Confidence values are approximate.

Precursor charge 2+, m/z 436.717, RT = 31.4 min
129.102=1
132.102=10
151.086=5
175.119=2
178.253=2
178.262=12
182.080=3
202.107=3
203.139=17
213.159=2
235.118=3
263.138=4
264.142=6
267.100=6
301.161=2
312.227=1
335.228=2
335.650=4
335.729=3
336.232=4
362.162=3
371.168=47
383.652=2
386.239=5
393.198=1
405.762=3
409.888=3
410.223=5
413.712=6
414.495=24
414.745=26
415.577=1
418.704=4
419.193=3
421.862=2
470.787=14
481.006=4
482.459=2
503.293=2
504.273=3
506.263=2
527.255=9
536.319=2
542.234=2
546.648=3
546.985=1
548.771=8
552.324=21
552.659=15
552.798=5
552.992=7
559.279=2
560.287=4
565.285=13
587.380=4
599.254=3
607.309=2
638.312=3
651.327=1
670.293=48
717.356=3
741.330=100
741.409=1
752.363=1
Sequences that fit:
  HPSGYGAAL (confidence 99%)
Modifications: none
Intensity explained: 47%
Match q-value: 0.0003
Protein: Nuclear factor of activated T-cells, cytoplasmic 1 (NFATC1, O95644)
Taxon: Homo sapiens
Stretches of unproven order: H1-P2, S3-Y5
Fragment annotation:
129.102=1 = ?
132.102=10 = y1
151.086=5 = ?
175.119=2 = ?
178.253=2 = ?
178.262=12 = ?
182.080=3 = ?
202.107=3 = ?
203.139=17 = y2
213.159=2 = ?
235.118=3 = b2
263.138=4 = ?
264.142=6 = ?
267.100=6 = ?
301.161=2 = ?
312.227=1 = ?
335.228=2 = ?
335.650=4 = b7 2+
335.729=3 = ?
336.232=4 = ?
362.162=3 = b8-H2O 2+
371.168=47 = b8 2+
383.652=2 = ?
386.239=5 = ?
393.198=1 = ?
405.762=3 = ?
409.888=3 = ?
410.223=5 = ?
413.712=6 = ?
414.495=24 = ?
414.745=26 = ?
415.577=1 = ?
418.704=4 = ?
419.193=3 = ?
421.862=2 = ?
470.787=14 = ?
481.006=4 = ?
482.459=2 = ?
503.293=2 = ?
504.273=3 = ?
506.263=2 = ?
527.255=9 = ?
536.319=2 = ?
542.234=2 = b5
546.648=3 = ?
546.985=1 = ?
548.771=8 = ?
552.324=21 = ?
552.659=15 = ?
552.798=5 = ?
552.992=7 = ?
559.279=2 = ?
560.287=4 = ?
565.285=13 = ?
587.380=4 = ?
599.254=3 = b6
607.309=2 = ?
638.312=3 = y7
651.327=1 = ?
670.293=48 = b7
717.356=3 = y8-H2O
741.330=100 = b8
741.409=1 = ?
752.363=1 = ?

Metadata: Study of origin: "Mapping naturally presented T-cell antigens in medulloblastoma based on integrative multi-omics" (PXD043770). The sample derives from Homo sapiens. Conditions of this sample: material: brain tumor tissue; clinical group: medulloblastoma; extract: HLA class I immunoprecipitation (W6/32). Digestion protocol: none (no protease). Spectra from Orbitrap Fusion Lumos, fragmentation method CID.